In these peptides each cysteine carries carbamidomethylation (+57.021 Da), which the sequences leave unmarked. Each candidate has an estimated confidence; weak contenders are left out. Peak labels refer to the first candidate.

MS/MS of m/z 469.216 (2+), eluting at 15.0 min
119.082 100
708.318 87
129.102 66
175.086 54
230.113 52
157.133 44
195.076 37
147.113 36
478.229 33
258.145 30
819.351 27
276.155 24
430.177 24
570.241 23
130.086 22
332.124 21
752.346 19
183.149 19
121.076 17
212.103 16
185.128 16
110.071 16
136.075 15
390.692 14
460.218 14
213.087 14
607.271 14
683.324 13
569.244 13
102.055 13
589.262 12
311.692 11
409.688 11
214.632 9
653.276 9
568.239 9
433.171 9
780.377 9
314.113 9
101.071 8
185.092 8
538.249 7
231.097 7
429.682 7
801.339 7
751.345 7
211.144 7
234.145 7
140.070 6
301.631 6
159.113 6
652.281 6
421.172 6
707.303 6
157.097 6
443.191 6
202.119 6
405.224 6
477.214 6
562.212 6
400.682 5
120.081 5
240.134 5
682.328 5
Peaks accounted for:
147.11	y1 +K
276.16	y2 +E
478.23	y3 +W[Oxidation]
607.27	y4 +E
708.32	y5 +T
230.11	b2 +TQ
129.10	y1-18
130.09	y1-17
258.15	y2-18
460.22	y3-18
589.26	y4-18
819.35	y6-17
409.69	y6-18(2+)
212.10	b2-18
213.09	b2-17
202.12	a2
433.17	TEW[Oxidation] internal
562.21	TEW[Oxidation]E internal
101.07	Imm-Q
102.06	Imm-E
Top candidate: TQTEW[Oxidation]EK
Match confidence: highly likely
Modified residues: oxidation on W5 | Formula: C40H60N10O16 | Calculated mass: 936.4189 Da | Matched intensity: 44% | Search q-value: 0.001 | Measured neutral mass: 936.417 Da | Stretches of unproven order: T1-Q2

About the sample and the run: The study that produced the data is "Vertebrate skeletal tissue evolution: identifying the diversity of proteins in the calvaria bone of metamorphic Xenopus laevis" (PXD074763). This one is from Xenopus laevis. Conditions of this sample: material: calvaria bone (frontoparietal); time: stage NF60 (metamorphic tadpole). Digest: trypsin. The fragmentation method was HCD, and the measurements were made on Q Exactive HF-X.